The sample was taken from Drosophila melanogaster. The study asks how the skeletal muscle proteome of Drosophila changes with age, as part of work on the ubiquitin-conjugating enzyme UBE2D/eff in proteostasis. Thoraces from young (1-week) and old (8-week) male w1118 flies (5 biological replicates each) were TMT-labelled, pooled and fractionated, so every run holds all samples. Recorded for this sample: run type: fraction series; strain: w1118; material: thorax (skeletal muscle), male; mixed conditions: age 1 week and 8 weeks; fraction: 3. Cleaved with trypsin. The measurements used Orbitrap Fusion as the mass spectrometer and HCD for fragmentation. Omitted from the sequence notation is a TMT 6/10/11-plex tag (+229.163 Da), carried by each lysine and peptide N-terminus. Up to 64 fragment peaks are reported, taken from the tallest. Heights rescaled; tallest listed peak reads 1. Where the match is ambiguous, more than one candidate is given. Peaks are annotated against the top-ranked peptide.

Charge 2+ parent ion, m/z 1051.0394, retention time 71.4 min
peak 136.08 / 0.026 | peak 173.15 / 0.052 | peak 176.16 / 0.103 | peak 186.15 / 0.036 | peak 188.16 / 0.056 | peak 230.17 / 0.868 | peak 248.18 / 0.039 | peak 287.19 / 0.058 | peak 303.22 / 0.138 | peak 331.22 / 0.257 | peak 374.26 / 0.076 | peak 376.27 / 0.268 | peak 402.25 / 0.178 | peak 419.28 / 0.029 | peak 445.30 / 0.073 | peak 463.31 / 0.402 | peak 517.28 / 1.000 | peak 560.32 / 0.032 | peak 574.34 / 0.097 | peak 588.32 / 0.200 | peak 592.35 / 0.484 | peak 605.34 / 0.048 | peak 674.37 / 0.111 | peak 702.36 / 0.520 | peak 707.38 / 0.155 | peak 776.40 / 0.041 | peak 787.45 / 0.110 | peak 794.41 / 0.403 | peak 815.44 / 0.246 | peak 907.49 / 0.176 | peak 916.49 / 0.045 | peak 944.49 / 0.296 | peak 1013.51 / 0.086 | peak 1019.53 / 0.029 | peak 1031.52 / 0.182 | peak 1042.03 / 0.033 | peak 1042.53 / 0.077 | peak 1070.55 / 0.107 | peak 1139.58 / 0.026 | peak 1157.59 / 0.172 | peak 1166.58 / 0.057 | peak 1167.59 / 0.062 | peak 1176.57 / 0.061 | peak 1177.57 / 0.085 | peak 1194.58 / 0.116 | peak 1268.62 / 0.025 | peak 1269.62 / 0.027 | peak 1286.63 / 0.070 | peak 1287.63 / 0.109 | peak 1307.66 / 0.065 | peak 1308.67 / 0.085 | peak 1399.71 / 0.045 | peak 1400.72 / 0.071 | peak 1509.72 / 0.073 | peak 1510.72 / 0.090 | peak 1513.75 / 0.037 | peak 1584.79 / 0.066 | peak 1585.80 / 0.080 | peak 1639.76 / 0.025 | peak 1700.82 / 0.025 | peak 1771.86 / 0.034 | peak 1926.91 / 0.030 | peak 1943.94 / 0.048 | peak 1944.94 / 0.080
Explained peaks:
y1 +K 376.27
y2 +S 463.31
y3 +E 592.35
y4 +D 707.38
y5 +S 794.41
y6 +I 907.49
y7 +Y 1070.55
y8 +S 1157.59
y9 +E 1286.63
y10 +L 1399.71
y11 +N 1513.75
y12 +A 1584.79
b1 +T 331.22
b2 +A 402.25
b3 +D 517.28
b4 +A 588.32
b5 +N 702.36
b6 +L 815.44
b7 +E 944.49
b8 +S 1031.52
b9 +Y 1194.58
b10 +I 1307.66
b12 +SD 1509.72
y2-H2O 445.30
y3-H2O 574.34
y5-H2O 776.40
y8-H2O 1139.58
y9-H2O 1268.62
b8-H2O 1013.51
b9-H2O 1176.57
a1 303.22
a2 374.26
a4 560.32
a5 674.37
a6 787.45
a7 916.49
a9 1166.58
precursor-H2O 2+ 1042.03
precursor-NH3 2+ 1042.53
Y immonium 136.08
whole tag 230.17
a9 M+1 1167.59
b9-H2O M+1 1177.57
y9-H2O M+1 1269.62
y9 M+1 1287.63
b10 M+1 1308.67
y10 M+1 1400.72
b12 M+1 1510.72
y12 M+1 1585.80
Proposed peptide: TADANLESYISDESK
Chance of being right: 99%
Formula: C84[13C]8H147N19[15N]2O34 | Calculated mass: 2100.0628 Da | Matched intensity: 92% | Backbone bonds with an ion: 14 of 14 | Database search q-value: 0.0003 | Observed mass: 2100.064 Da